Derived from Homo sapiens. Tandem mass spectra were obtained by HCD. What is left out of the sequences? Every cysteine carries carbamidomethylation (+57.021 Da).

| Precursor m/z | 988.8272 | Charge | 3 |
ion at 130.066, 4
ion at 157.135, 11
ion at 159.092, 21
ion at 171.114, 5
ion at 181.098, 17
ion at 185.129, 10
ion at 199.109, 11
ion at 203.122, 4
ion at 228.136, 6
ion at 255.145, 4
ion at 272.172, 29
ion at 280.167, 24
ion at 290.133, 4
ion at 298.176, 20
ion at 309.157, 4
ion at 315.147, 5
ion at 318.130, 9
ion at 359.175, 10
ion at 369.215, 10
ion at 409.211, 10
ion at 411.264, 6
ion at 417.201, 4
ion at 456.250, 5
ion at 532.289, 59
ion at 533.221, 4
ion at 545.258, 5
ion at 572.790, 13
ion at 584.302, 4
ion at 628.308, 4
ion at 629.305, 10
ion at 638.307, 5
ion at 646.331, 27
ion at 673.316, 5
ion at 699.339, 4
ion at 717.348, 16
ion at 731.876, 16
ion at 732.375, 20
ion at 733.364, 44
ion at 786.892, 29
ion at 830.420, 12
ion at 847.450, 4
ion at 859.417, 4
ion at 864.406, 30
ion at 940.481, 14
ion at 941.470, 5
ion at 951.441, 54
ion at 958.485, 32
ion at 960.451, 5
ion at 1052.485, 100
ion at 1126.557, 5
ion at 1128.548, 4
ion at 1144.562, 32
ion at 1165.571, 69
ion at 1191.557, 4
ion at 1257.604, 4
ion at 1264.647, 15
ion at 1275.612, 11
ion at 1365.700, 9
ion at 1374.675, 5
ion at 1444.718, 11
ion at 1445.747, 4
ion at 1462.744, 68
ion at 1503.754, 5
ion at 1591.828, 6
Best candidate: AITTSQDLQWMVQPTVITSMSNPYPR (prob. 0.99)
PTMs: none; Molecular formula: C130H206N34O41S2; Monoisotopic mass: 2963.4521 Da; Precursor mass error: +2.6 ppm; Explained intensity: 91%; Cleavages seen: 18 of 25; Protein: Fos-related antigen 2 (FOSL2, P15408); Observed mass: 2963.460 Da
Peak labels:
ion at 130.066, 4 n/a
ion at 157.135, 11 a(2)
ion at 159.092, 21 immonium W
ion at 171.114, 5 int. PT-CO
ion at 181.098, 17 int. PT-H2O
ion at 185.129, 10 b(2)
ion at 199.109, 11 int. PT
ion at 203.122, 4 n/a
ion at 228.136, 6 int. VQ
ion at 255.145, 4 y(2)-NH3
ion at 272.172, 29 y(2)
ion at 280.167, 24 int. PTV-H2O
ion at 290.133, 4 int. TTS
ion at 298.176, 20 int. PTV
ion at 309.157, 4 n/a
ion at 315.147, 5 int. QW
ion at 318.130, 9 int. WM
ion at 359.175, 10 int. MVQ
ion at 369.215, 10 b(4)-H2O
ion at 409.211, 10 n/a
ion at 411.264, 6 int. PTVI
ion at 417.201, 4 n/a
ion at 456.250, 5 b(5)-H2O
ion at 532.289, 59 y(4)
ion at 533.221, 4 n/a
ion at 545.258, 5 int. QWMV
ion at 572.790, 13 n/a
ion at 584.302, 4 b(6)-H2O
ion at 628.308, 4 n/a
ion at 629.305, 10 y(5)-NH3
ion at 638.307, 5 n/a
ion at 646.331, 27 y(5)
ion at 673.316, 5 n/a
ion at 699.339, 4 b(7)-H2O
ion at 717.348, 16 b(7)
ion at 731.876, 16 y(13)++
ion at 732.375, 20 y(13)++ isotope
ion at 733.364, 44 y(6)
ion at 786.892, 29 y(14)-H2O++
ion at 830.420, 12 b(8)
ion at 847.450, 4 n/a
ion at 859.417, 4 n/a
ion at 864.406, 30 y(7)
ion at 940.481, 14 b(9)-H2O
ion at 941.470, 5 b(9)-NH3
ion at 951.441, 54 y(8)
ion at 958.485, 32 b(9)
ion at 960.451, 5 n/a
ion at 1052.485, 100 y(9)
ion at 1126.557, 5 b(10)-H2O
ion at 1128.548, 4 n/a
ion at 1144.562, 32 b(10)
ion at 1165.571, 69 y(10)
ion at 1191.557, 4 n/a
ion at 1257.604, 4 b(11)-H2O
ion at 1264.647, 15 y(11)
ion at 1275.612, 11 b(11)
ion at 1365.700, 9 y(12)
ion at 1374.675, 5 b(12)
ion at 1444.718, 11 y(13)-H2O
ion at 1445.747, 4 n/a
ion at 1462.744, 68 y(13)
ion at 1503.754, 5 n/a
ion at 1591.828, 6 n/a